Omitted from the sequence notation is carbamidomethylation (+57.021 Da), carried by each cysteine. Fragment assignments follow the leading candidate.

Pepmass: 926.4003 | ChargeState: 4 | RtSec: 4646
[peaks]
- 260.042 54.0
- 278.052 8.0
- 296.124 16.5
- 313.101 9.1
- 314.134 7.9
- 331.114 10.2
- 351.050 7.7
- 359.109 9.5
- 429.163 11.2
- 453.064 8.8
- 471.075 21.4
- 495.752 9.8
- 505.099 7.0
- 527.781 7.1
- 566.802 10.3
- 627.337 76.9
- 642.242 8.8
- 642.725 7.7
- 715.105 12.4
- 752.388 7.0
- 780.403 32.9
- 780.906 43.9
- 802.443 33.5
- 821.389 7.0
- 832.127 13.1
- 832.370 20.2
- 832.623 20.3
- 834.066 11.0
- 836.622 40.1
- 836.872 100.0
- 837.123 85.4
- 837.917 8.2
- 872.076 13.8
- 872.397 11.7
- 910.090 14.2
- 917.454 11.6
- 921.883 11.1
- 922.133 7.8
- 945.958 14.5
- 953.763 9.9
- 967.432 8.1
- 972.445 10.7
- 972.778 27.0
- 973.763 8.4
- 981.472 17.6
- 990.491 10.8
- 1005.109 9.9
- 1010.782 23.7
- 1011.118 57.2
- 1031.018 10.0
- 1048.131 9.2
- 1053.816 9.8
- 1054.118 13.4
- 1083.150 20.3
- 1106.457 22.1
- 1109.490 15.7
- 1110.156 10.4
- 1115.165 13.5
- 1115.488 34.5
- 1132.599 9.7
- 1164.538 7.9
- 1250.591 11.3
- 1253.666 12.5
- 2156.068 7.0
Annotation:
- 566.802: y10++
- 780.403: y15++
- 780.906: y15++ 13C
- 802.443: y7
- 836.622: y32++++
- 836.872: y32++++ 13C
- 837.123: y32++++ 13C2
- 837.917: y16++
- 917.454: y8
- 922.133: precursor-NH3++++
- 945.958: y18++
- 972.445: y28+++
- 972.778: y28+++ 13C
- 981.472: y19++
- 1010.782: y29+++
- 1011.118: y29+++ 13C
- 1031.018: y20++
- 1053.816: y30+++
- 1115.165: y32+++
- 1132.599: y10
Candidate: EETPSEN[+0.9840]GMNNGDHEVASEDGPSSVSKDPAKTTER
Confidence: long shot, 35%
Lower-ranked matches: EETPSENGMNN[+0.9840]GDHEVASEDGPSSVSKDPAKTTER (long shot, 30%); EETPSENGMN[+0.9840]NGDHEVASEDGPSSVSKDPAKTTER (long shot, 5%)
The peaks do not settle the modification site.

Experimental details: Peptides were produced with trypsin as the protease. Measurements were performed with Q Exactive as the instrument.